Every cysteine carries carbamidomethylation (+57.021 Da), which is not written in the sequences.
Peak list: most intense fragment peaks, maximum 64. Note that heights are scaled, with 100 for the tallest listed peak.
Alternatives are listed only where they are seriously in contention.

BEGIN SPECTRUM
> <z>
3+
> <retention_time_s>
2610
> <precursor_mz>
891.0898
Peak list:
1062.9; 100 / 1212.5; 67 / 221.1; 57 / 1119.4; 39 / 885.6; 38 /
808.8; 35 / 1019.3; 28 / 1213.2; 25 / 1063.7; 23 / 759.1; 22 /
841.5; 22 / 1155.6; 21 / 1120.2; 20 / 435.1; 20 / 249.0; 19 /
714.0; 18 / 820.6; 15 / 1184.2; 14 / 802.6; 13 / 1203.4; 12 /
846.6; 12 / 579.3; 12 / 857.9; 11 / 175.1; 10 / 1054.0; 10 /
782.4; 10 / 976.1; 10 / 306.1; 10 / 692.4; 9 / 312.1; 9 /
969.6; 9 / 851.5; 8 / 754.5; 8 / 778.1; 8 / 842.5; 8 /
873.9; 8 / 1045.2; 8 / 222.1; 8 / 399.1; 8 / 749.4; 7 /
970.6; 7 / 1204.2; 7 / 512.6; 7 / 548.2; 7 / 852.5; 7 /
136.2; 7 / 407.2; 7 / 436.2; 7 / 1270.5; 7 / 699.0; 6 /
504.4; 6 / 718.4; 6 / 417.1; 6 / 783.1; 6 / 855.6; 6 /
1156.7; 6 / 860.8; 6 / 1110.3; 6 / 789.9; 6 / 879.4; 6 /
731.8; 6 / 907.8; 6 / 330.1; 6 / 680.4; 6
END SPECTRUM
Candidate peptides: {"TFGEISSEEKHGVDWQSGNALSHR": "very high"}
Mass error: +2.0 ppm
Cleavages seen: 16 of 23
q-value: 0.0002
Measured neutral mass: 2670.248 Da
Residues whose order the peaks leave open: T1-F2, S7-E9, G12-V13, S17-N19, A20-L21
Ion assignments: 175.1 -> y1 +R, 312.1 -> y2 +H, 399.1 -> y3 +S, 841.5 -> y8, 969.6 -> y9 +Q, 1155.6 -> y10 +W, 1270.5 -> y11 +D, 714.0 -> y13 2+ +GV, 782.4 -> y14 2+ +H, 846.6 -> y15 2+ +K, 1019.3 -> y18 2+ +SEE, 1062.9 -> y19 2+ +S, 1119.4 -> y20 2+ +I, 1212.5 -> y22 2+ +GE, 808.8 -> y22 3+, 249.0 -> b2 +TF, 306.1 -> b3 +G, 435.1 -> b4 +E, 548.2 -> b5 +I, 759.1 -> b14 2+, 1045.2 -> b19 2+, 680.4 -> y6-NH3, 417.1 -> b4-H2O, 692.4 -> b13-H2O 2+, 221.1 -> a2, 407.2 -> a4, 851.5 -> b8 or y23-H2O 3+, 436.2 -> b4 isotope, 842.5 -> y8 isotope, 1156.7 -> y10 isotope

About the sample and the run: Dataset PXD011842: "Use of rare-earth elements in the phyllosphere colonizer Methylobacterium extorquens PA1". Taxon: Methylorubrum extorquens PA1. Sample details: strain: PA1; material: bacterial cells. The protease here was trypsin. Instrument: Orbitrap Fusion, HCD. MS2 resolution: low (0.5 m/z tolerance).